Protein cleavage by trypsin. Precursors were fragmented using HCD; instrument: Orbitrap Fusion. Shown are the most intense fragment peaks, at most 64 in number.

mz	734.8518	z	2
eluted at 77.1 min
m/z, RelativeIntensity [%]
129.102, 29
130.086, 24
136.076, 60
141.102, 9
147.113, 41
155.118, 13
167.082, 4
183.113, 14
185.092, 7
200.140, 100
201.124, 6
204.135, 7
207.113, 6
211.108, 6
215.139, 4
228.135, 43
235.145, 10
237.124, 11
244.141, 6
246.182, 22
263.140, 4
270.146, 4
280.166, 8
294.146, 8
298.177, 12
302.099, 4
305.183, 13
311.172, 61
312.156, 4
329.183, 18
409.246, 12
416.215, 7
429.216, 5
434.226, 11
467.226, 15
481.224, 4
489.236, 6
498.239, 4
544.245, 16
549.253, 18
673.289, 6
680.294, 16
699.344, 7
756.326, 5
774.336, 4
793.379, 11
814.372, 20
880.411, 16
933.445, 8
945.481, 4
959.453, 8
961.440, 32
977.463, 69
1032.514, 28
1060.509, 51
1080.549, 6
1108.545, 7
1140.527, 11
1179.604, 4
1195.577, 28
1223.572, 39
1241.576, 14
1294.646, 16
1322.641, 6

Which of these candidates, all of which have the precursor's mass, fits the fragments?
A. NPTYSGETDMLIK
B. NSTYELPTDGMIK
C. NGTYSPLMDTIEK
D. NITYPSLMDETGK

Result: D, NITYPSLMDETGK. Matching the b and y ions to the spectrum gives 1 for A, 1 for B, 1 for C and 14 for D.

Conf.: very strong
Ions assigned: {"129.102": "y1-H2O", "130.086": "y1-NH3", "136.076": "immonium Y", "147.113": "y1", "167.082": "PS-H2O internal", "183.113": "SL-H2O internal", "185.092": "PS internal", "200.140": "a2", "201.124": "SL internal", "204.135": "y2", "211.108": "b2-NH3", "215.139": "IT internal", "228.135": "b2", "280.166": "PSL-H2O internal", "298.177": "PSL internal", "305.183": "y3", "311.172": "b3-H2O", "312.156": "b3-NH3", "329.183": "b3", "416.215": "y4-H2O", "429.216": "PSLM internal", "434.226": "y4", "489.236": "y9²⁺", "544.245": "PSLMD internal", "549.253": "y5", "673.289": "PSLMDE internal", "680.294": "y6", "793.379": "y7", "880.411": "y8", "959.453": "y9-H2O", "977.463": "y9", "1140.527": "y10", "1223.572": "y11-H2O", "1241.576": "y11"}
Further peaks fit a co-eluting peptide: DGEQLRDFVYVK, charge 2, m/z 734.88; its peaks: y2 246.182, b3 302.099, y3 409.246, b6 699.344, b7 814.372, b8 961.440, b9 1060.509, b11 1322.641